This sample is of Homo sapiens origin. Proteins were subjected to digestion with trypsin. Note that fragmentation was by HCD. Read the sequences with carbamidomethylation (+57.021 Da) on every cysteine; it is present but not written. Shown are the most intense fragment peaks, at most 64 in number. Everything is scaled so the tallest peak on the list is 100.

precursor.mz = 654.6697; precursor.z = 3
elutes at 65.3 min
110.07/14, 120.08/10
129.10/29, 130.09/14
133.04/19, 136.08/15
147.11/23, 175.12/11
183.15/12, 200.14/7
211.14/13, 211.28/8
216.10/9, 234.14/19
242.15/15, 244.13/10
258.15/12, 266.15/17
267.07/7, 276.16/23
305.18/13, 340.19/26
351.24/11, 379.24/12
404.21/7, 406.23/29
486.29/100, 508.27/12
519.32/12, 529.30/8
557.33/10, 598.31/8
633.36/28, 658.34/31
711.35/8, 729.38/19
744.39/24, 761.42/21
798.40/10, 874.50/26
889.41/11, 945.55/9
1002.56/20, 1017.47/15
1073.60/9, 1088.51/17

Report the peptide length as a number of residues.
19 residues.

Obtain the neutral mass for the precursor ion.
The m/z less the proton mass (1.00728), all multiplied by 3, is 1960.987 Da.

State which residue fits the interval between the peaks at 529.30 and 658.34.
The gap amounts to 129.04; the matching residue is glutamate (E) at residue mass 129.04.

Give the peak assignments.
ion	m/z
y1 +K	147.11
y2 +S	234.14
y3 +A	305.18
y4 +T	406.23
y5 +L	519.32
y6 +N	633.36
y7 +Q	761.42
y8 +L	874.50
y9 +A	945.55
y10 +G	1002.56
y11 +A	1073.60
b2 +KD	244.13
b5 +ATL	529.30
b6 +E	658.34
b7 +A	729.38
b8 +C	889.41
b10 +AG	1017.47
b11 +A	1088.51
y1-H2O	129.10
y1-NH3	130.09
y7-NH3	744.39
int. LQ	242.15
immonium C(cam)	133.04

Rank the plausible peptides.
KDATLEACAGALQNLTASK (confidence 99%)